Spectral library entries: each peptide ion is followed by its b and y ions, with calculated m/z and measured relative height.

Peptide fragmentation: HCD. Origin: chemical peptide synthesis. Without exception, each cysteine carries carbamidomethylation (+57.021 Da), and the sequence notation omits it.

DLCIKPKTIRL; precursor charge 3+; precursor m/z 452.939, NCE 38
132.102 24 y1
229.118 62 b2
251.671 5 y4(2+)
288.203 63 y2
315.719 15 y5(2+)
364.245 153 y6(2+)
389.149 36 b3
401.287 74 y3
428.292 183 y7(2+)
484.834 23 y8(2+)
502.335 227 y4
564.850 214 y9(2+)
621.392 9 y10(2+)
630.430 122 y5
727.482 999 y6
855.577 166 y7
968.661 12 y8

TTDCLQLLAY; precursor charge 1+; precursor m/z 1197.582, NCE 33
182.081 73 y1
203.103 283 b2
253.118 105 y2
318.130 414 b3
366.202 31 y3
478.160 840 b4
591.244 999 b5
719.303 819 b6
832.387 671 b7
945.471 144 b8
1016.508 42 b9

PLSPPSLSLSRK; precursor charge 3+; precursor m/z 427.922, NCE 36
147.113 82 y1
211.144 160 b2
252.169 43 y4(2+)
295.685 44 y5(2+)
298.176 229 b3
303.214 17 y2
390.246 325 y3
395.229 227 b4
444.269 250 y8(2+)
492.795 293 y9(2+)
503.330 300 y4
579.314 149 b6
590.362 999 y5
703.446 198 y6
790.478 291 y7
887.531 576 y8
984.584 15 y9

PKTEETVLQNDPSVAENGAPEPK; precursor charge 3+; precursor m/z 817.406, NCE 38
147.113 117 y1
226.155 397 b2
244.166 999 y2
327.203 51 b3
373.208 44 y3
456.245 33 b4
470.261 766 y4
541.298 65 y5
585.288 96 b5
598.320 173 y6
686.336 210 b6
712.362 159 y7
785.404 413 b7
841.405 154 y8
898.488 201 b8
912.442 480 y9
1011.511 99 y10
1026.547 59 b9
1098.543 145 y11
1195.595 280 y12
1255.616 77 b11
1310.622 43 y13

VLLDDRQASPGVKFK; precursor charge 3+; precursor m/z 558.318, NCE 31
147.113 53 y1
213.160 238 b2
294.181 76 y2
326.244 9 b3
338.213 74 y6(2+)
381.729 12 y7(2+)
420.732 11 b7(2+)
422.276 46 y3
441.271 5 b4
456.251 12 b8(2+)
499.767 8 b9(2+)
521.345 9 y4
559.327 45 y10(2+)
576.804 5 b11(2+)
578.366 26 y5
616.841 220 y11(2+)
674.354 248 y12(2+)
675.419 139 y6
712.399 4 b6
730.896 999 y13(2+)
762.451 25 y7
763.920 7 b14(2+)
787.438 322 y14(2+)
833.488 8 y8
840.457 6 b7
911.495 11 b8
998.527 23 b9
1152.601 15 b11

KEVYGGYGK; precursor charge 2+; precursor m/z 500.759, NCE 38
147.113 706 y1
204.134 999 y2
258.145 347 b2
367.198 318 y3
424.219 465 y4
481.241 828 y5
644.304 825 y6
743.372 542 y7
854.404 258 b8
872.415 454 y8

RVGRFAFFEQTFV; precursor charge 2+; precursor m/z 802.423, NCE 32
256.177 27 b2
265.155 331 y2
417.740 64 b7(2+)
469.299 76 b4
491.275 86 b8(2+)
555.796 999 b9(2+)
619.825 419 b10(2+)
670.349 579 b11(2+)
743.883 460 b12(2+)
1110.584 51 b9
1348.668 45 y11
1447.737 73 y12

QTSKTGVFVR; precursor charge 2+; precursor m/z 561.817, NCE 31
175.119 534 y1
230.114 130 b2
274.187 31 y2
403.748 85 y7(2+)
421.256 189 y3
447.264 43 y8(2+)
497.788 86 y9(2+)
520.324 35 y4
577.346 650 y5
678.393 999 y6
806.488 217 y7
893.520 623 y8
994.568 46 y9

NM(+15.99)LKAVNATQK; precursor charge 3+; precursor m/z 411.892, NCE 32
147.113 601 y1
224.132 61 y4(2+)
252.136 60 b4(2+)
262.086 555 b2
275.171 396 y2
337.189 92 b6(2+)
375.170 226 b3
376.219 934 y3
430.253 579 y8(2+)
447.256 995 y4
486.795 164 y9(2+)
503.265 99 b4
544.282 453 b10(2+)
561.299 999 y5
574.302 224 b5
660.367 201 y6
673.370 87 b6
731.405 680 y7
859.500 58 y8

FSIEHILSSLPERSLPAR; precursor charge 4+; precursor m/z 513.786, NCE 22
235.108 180 b2
307.650 25 b5(2+)
309.179 13 y8(3+)
343.209 15 y3
364.192 71 b6(2+)
420.734 61 b7(2+)
442.589 10 y12(3+)
463.264 221 y8(2+)
464.250 41 b8(2+)
477.234 11 b4
480.284 19 y13(3+)
507.766 11 b9(2+)
519.806 28 y9(2+)
525.970 88 y14(3+)
563.322 118 y10(2+)
564.308 25 b10(2+)
568.985 141 y15(3+)
606.679 862 y16(3+)
606.838 392 y11(2+)
614.293 75 b5
635.690 999 y17(3+)
663.380 245 y12(2+)
719.922 33 y13(2+)
727.377 47 b6
788.452 10 y14(2+)

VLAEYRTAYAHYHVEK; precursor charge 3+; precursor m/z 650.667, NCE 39
147.113 779 y1
213.160 999 b2
276.155 489 y2
284.197 113 b3
338.177 109 y5(2+)
375.224 623 y3
512.283 782 y4
638.328 148 b11(2+)
675.346 507 y5
769.381 165 y12(2+)
788.389 100 b13(2+)
812.405 194 y6
833.902 145 y13(2+)
869.421 504 y14(2+)
883.442 178 y7
904.489 147 b8
925.963 313 y15(2+)
1046.505 153 y8
1067.552 181 b9
1117.542 58 y9
1138.589 520 b10
1218.590 108 y10
1275.648 122 b11
1438.711 150 b12